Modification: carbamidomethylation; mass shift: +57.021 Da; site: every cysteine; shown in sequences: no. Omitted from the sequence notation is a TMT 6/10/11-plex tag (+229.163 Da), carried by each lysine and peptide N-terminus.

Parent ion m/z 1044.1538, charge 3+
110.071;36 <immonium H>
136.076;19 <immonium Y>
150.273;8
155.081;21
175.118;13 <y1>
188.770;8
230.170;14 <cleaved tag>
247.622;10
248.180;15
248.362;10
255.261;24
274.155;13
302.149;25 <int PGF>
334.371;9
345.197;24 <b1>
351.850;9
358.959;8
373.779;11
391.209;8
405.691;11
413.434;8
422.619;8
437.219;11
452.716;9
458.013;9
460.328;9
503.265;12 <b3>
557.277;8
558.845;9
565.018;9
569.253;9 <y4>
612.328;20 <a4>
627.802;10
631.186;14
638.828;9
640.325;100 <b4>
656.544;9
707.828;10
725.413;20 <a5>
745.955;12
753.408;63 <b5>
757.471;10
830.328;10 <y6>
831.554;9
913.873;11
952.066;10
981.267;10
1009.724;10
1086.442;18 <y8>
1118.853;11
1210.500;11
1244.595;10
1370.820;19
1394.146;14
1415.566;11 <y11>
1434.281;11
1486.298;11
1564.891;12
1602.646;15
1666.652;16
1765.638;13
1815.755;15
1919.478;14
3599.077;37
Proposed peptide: N(deam)GTHIPGFYVNVWEAEQQTCYCAR
Probability correct: 90%
Modifications: deamidation on N1; Precursor error: +3.8 ppm; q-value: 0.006; Taxon: Mytilus galloprovincialis; Measured neutral mass: 3129.440 Da; Stretches of unproven order: G2-T3, P6-W13, E14-E16, T19-C20, Y21-A23

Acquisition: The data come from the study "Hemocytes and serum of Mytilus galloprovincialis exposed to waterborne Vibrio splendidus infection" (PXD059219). The sample was prepared from Mytilus galloprovincialis. Cleavage enzyme: trypsin. Acquisition was done on LTQ Orbitrap Elite.